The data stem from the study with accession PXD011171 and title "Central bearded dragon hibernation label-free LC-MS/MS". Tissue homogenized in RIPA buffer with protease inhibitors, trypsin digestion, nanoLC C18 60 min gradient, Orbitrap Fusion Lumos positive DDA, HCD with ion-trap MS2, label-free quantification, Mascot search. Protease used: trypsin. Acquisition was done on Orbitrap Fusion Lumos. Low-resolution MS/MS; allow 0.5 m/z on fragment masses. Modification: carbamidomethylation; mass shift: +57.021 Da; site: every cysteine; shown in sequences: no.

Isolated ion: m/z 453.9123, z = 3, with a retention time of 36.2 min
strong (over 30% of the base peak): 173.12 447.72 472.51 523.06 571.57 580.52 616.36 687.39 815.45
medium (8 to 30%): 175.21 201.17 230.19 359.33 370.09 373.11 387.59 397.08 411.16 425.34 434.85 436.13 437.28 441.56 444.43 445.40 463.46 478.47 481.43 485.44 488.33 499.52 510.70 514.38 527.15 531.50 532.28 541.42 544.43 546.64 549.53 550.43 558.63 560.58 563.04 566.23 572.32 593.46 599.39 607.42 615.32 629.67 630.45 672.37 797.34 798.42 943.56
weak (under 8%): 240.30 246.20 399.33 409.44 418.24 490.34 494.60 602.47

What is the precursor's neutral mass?
The m/z less the proton mass (1.00728), all multiplied by 3, is 1358.715 Da.

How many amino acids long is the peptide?
The peptide has 12 residues.

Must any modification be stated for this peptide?
None.

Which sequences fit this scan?
TVDTKQAQELAR
Confidence in the match: very high

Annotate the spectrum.
815.45: y7
173.12: a2
580.52: y10++
687.39: y6
523.06: y9++
472.51: y8++
616.36: y5
488.33: y4
798.42: y7-NH3
201.17: b2
943.56: y8
359.33: y3
175.21: y1
593.46: b11++
246.20: y2

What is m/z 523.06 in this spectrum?
m/z 523.06 is y9++: the last 9 residues (TKQAQELAR), charge 2+.